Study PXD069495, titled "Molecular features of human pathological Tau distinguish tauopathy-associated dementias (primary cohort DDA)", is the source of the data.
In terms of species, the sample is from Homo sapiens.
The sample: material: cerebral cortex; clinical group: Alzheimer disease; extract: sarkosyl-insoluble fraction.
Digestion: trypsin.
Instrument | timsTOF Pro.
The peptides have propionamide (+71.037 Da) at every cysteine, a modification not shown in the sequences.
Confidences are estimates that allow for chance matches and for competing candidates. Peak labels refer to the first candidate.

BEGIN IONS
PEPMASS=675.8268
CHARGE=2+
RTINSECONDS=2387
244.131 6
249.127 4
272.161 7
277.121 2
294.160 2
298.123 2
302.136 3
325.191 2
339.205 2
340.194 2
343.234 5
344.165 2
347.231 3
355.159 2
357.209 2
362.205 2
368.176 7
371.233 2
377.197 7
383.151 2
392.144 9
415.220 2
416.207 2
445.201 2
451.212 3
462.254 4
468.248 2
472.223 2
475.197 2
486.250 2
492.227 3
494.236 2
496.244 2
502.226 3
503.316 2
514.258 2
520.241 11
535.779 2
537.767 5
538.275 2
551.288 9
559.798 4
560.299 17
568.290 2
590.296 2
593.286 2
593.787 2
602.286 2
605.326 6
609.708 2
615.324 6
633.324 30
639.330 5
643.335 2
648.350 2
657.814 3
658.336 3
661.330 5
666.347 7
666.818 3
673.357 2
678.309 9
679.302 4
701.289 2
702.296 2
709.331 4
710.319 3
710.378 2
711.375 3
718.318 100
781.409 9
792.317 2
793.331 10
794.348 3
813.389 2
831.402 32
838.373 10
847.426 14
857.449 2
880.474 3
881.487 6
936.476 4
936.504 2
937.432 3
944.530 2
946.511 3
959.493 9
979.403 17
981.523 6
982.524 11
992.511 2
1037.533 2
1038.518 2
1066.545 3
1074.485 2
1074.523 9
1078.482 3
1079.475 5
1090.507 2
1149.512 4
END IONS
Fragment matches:
internal DK	244.131
a2	249.127
b2	277.121
y3	377.197
b3	392.144
y7(2+)	416.207
y4-NH3	475.197
y4	492.227
b4-H2O	502.226
b4	520.241
y9(2+)	537.767
y10-H2O(2+)	593.286
y10-H2O(2+) M+1	593.787
y10(2+)	602.286
a5	605.326
b5	633.324
precursor-H2O(2+)	666.818
y6-NH3	701.289
y6	718.318
y7-H2O	813.389
y7	831.402
y8	959.493
y9	1074.523
Candidates, best first:
  FEDKLPEDMAR (confident, 99%)
Mods: none; Theoretical neutral mass: 1349.6286 Da; Protein match: Serine/threonine-protein kinase MRCK beta (CDC42BPB, Q9Y5S2); Location: 168-178; Protein's organism: Homo sapiens; Neutral mass: 1349.639 Da; Order not fixed by the main ion series: P6-E7, M9-R11